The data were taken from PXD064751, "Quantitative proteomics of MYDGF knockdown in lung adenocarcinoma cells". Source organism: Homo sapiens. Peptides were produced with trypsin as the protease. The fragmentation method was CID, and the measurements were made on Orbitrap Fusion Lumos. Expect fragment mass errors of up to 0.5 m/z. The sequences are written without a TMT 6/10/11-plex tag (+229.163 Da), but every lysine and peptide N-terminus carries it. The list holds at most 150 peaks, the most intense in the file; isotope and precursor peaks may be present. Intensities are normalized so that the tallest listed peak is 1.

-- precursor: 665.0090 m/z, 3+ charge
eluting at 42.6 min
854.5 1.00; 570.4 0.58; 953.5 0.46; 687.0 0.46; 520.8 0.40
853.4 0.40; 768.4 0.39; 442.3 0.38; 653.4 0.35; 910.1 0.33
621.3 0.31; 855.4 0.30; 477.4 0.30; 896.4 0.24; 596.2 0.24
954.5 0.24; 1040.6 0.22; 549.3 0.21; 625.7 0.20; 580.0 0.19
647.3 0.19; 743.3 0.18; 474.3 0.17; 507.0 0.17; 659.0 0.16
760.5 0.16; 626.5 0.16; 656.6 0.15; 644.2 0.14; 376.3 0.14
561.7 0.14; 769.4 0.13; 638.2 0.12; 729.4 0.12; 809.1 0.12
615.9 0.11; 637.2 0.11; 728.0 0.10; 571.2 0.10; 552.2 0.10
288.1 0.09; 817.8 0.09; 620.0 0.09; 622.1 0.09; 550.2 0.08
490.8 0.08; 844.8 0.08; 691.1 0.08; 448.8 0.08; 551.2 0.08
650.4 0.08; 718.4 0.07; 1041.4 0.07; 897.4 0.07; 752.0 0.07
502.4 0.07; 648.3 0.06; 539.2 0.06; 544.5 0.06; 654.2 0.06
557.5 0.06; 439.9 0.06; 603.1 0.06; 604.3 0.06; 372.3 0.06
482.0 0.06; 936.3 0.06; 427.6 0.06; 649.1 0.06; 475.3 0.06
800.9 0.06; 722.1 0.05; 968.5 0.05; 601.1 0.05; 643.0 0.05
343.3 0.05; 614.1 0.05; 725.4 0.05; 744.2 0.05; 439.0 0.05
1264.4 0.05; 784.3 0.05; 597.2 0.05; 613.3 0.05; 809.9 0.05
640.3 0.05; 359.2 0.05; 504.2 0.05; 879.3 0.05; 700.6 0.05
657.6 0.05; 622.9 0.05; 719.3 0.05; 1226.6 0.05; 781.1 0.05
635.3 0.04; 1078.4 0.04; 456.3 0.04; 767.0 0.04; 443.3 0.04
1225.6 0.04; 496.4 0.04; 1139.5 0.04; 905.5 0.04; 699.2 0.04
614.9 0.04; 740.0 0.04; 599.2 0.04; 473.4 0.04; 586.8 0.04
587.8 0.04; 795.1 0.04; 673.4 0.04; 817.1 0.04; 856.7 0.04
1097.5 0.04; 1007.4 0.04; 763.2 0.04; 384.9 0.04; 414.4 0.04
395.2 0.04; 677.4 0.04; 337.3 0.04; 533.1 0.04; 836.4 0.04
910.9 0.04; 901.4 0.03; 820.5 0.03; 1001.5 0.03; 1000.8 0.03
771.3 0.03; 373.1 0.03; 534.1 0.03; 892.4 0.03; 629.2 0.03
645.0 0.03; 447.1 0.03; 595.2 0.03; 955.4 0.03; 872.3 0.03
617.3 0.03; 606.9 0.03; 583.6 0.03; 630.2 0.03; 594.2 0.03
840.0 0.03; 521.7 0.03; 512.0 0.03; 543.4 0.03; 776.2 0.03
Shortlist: {"IVPEGEWGQFM[Oxidation]DALR": "confident, 99%"}
Bonds covered: 13 of 14 | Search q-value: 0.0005 | From protein: RNA cytosine C(5)-methyltransferase NSUN2 (NSUN2, Q08J23) | Position in protein: 57-71 | Measured neutral mass: 1992.005 Da
Assigned peaks: 288.1 y2+ | 343.3 b1+ | 359.2 y3+ | 442.3 b2+ | 443.3 b2+ iso1 | 456.3 y4-H2O+ | 474.3 y4+ | 475.3 y4+ iso1 | 477.4 y8++ | 520.8 b7++ | 549.3 b8++ | 570.4 y9++ | 621.3 y5+ | 622.1 y5+ iso1 | 659.0 precursor-H2O+++ | 687.0 b10++ | 725.4 b5+ | 728.0 y12++ | 760.5 b11++ | 768.4 y6+ | 769.4 y6+ iso1 | 809.1 b12-H2O++ | 817.8 b12++ | 853.4 b13++ | 854.5 b6+ | 855.4 b6+ iso1 | 896.4 y7+ | 897.4 y7+ iso1 | 910.1 b14++ | 953.5 y8+ | 954.5 y8+ iso1 | 1040.6 b7+ | 1041.4 b7+ iso1 | 1097.5 b8+ | 1139.5 y9+ | 1225.6 b9+